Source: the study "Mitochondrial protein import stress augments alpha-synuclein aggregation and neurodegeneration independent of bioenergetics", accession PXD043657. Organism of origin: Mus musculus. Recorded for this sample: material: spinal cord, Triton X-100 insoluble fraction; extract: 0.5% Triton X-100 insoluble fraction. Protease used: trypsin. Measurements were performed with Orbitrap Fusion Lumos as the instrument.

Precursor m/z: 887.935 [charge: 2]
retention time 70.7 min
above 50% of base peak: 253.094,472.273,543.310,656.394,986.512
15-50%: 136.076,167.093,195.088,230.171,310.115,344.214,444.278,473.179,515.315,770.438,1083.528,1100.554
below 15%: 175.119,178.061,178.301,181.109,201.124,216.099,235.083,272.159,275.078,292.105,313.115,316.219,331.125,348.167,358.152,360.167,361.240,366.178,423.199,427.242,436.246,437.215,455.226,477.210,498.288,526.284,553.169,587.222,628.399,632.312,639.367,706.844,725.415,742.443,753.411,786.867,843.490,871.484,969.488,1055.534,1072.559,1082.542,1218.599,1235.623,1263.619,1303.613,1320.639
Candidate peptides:
1. [+229.1629]-NQALNTDNYGHDLA - 99%
Calculated mass: 1773.8485 Da
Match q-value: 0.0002
Organism: Mus musculus
Precursor neutral mass: 1773.855 Da
Residues the ladder does not order: H11-D12, L13-A14
Peak assignments: 455.226 is y4, 344.214 is b1, 472.273 is b2, 543.310 is b3, 656.394 is b4, 770.438 is b5, 871.484 is b6, 986.512 is b7, 1100.554 is b8, 1263.619 is b9, 1320.639 is b10, 786.867 is b12++, 437.215 is y4-H2O, 526.284 is b3-NH3, 639.367 is b4-NH3, 753.411 is b5-NH3, 969.488 is b7-NH3, 1082.542 is b8-H2O, 1083.528 is b8-NH3, 316.219 is a1, 444.278 is a2, 515.315 is a3, 628.399 is a4, 742.443 is a5, 843.490 is a6, 1072.559 is a8, 1235.623 is a9, 167.093 is int GH-CO, 195.088 is int GH, 216.099 is int NT, 253.094 is int HD, 310.115 is int GHD, 313.115 is int NTD-H2O, 331.125 is int NTD, 358.152 is int YGH, 366.178 is int HDL, 423.199 is int GHDL, 473.179 is int YGHD, 136.076 is immonium Y, 230.171 is whole tag